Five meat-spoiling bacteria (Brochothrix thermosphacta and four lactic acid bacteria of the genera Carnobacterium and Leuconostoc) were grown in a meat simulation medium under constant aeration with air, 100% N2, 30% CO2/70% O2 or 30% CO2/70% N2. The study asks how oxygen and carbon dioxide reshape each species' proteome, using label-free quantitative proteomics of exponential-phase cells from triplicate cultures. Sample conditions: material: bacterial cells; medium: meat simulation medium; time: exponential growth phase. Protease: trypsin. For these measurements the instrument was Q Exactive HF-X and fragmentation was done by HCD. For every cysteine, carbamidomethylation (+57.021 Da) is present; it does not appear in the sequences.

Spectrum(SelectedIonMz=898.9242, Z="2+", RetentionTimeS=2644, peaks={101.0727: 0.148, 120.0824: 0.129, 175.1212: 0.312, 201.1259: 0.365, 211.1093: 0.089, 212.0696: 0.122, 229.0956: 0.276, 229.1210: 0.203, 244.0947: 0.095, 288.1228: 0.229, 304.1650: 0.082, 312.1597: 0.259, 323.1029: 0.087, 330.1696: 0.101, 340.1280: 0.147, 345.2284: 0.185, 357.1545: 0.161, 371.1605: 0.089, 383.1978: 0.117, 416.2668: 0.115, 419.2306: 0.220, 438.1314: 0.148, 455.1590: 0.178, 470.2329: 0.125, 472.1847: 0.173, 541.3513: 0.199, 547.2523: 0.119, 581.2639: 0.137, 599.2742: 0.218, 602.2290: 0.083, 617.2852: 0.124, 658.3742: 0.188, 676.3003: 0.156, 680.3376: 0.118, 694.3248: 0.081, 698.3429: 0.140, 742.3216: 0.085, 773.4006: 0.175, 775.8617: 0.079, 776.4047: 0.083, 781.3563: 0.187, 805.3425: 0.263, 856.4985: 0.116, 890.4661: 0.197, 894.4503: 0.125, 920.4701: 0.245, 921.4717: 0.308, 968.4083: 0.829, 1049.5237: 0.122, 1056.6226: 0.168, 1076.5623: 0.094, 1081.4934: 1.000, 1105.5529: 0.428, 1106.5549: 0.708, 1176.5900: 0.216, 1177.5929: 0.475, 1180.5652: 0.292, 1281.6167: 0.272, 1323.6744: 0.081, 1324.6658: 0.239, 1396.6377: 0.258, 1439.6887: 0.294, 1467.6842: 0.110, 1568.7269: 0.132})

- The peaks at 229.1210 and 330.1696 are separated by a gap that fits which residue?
  The gap comes to 101.0486. The residue that fits is threonine (T), residue mass 101.0477.

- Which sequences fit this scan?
  EVTADTVIYEENEER
Confidence: confident, 99%

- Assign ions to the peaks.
  175.1212 [y1] | 201.1259 [a2] | 211.1093 [b2-H2O] | 229.1210 [b2] | 244.0947 [int. EN] | 288.1228 [int. TAD] | 304.1650 [y2] | 312.1597 [b3-H2O] | 330.1696 [b3] | 383.1978 [b4-H2O] | 547.2523 [y4] | 599.2742 [b6-H2O] | 617.2852 [b6] | 676.3003 [y5] | 698.3429 [b7-H2O] | 775.8617 [y13-H2O^2+] | 805.3425 [y6] | 968.4083 [y7] | 1081.4934 [y8] | 1180.5652 [y9] | 1281.6167 [y10] | 1396.6377 [y11] | 1467.6842 [y12] | 1568.7269 [y13]
Further peaks fit a co-eluting peptide: NNQDFAGQFDNQAGLR [z=2] - 229.0956 [b2] | 345.2284 [y3] | 357.1545 [b3] | 416.2668 [y4] | 472.1847 [b4] | 658.3742 [y6] | 773.4006 [y7] | 920.4701 [y8] | 1105.5529 [y10] | 1176.5900 [y11]